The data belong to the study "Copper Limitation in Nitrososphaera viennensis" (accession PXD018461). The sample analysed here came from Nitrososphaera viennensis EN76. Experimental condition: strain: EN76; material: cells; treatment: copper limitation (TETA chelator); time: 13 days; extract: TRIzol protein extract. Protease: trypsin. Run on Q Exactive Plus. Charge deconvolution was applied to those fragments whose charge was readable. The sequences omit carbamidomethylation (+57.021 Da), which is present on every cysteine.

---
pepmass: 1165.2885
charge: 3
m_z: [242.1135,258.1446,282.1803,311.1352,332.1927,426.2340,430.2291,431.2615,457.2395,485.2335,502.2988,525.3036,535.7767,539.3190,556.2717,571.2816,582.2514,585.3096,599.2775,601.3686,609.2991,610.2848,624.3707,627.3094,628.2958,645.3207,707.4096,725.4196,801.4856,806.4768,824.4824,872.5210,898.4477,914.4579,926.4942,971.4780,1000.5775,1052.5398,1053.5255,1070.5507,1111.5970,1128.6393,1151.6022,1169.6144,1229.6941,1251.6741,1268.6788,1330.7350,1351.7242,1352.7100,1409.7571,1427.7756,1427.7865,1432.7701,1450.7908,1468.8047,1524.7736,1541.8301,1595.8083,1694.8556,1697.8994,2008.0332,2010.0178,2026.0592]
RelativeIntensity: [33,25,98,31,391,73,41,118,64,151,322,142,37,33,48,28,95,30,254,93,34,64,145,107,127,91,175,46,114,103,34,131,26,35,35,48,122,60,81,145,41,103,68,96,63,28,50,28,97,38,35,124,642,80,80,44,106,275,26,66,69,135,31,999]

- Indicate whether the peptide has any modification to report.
  The answer is no.

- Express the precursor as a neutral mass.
  Using (m/z − 1.00728) × 3, the mass is 3492.844 Da.

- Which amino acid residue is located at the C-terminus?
  Lysine, symbol K.

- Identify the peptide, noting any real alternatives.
  * ITNTGSAPATGVVVTVPGSSGVNPTTQQASLVAVGQK	high

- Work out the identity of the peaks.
  332.19 (y3), 431.26 (y4), 502.30 (y5), 601.37 (y6), 801.49 (y8), 872.52 (y9), 1000.58 (y10), 1128.64 (y11), 1229.69 (y12), 1330.74 (y13), 1427.79 (y14), 1541.83 (y15), 2026.06 (y21), 430.23 (b4), 645.32 (b7), 914.46 (b10), 971.48 (b11), 1070.55 (b12), 1169.61 (b13), 1268.68 (b14), 1468.80 (b16), 258.14 (y2-NH3), 2008.03 (y21-H2O), 556.27 (b6-H2O), 627.31 (b7-H2O), 628.30 (b7-NH3), 1052.54 (b12-H2O), 1053.53 (b12-NH3), 1151.60 (b13-H2O), 1351.72 (b15-H2O), 1352.71 (b15-NH3), 1450.79 (b16-H2O), 242.11 (internal-PGS), 426.23 (internal-PATGV), 485.23 (internal-PGSSGV), 525.30 (internal-PATGVV)